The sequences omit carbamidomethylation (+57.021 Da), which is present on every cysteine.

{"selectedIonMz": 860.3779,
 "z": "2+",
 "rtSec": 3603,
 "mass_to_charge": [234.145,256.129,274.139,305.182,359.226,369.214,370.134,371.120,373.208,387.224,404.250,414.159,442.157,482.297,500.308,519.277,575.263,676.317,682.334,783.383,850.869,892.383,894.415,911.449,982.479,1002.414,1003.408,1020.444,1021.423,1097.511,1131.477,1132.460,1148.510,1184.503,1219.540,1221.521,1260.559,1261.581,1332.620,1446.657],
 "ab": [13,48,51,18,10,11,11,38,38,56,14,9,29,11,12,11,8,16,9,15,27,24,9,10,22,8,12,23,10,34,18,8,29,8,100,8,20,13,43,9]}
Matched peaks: y2 +SK at 234.145, y3 +A at 305.182, y4 +V at 404.250, y5 +D at 519.277, y6 +Y at 682.334, y7 +T at 783.383, y8 +Q at 911.449, y9 +A at 982.479, y10 +D at 1097.511, y11 +Y at 1260.559, y13 +DA at 1446.657, y4-NH3 at 387.224, y8-NH3 at 894.415, b4-H2O at 370.134, b4-NH3 at 371.120, b5-NH3 at 442.157, prec-H2O(2+) at 850.869
Likeliest peptide: QGSDAYDAQTYDVASK via the M+1 peak (0.85)
PTMs: none | Chemical formula: C72H107N19O30 | Explained intensity: 40% | Bond coverage: 11 of 15 | Protein match: Midasin (MDN1, Q9NU22) | Taxon: Homo sapiens | Order not shown by the fragments: Q1-S3, D4-A5, S15-K16

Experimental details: The sample was taken from Homo sapiens. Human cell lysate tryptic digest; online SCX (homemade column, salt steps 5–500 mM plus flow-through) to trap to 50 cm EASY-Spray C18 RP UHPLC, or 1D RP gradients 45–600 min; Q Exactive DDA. Conditions of this sample: run type: fraction series; material: cell lysate tryptic digest; method: 2D SCX-RP UHPLC-MS/MS, long gradients; fraction: SCX 10 mM salt step. Digest: trypsin. The experiment used HCD for fragmentation.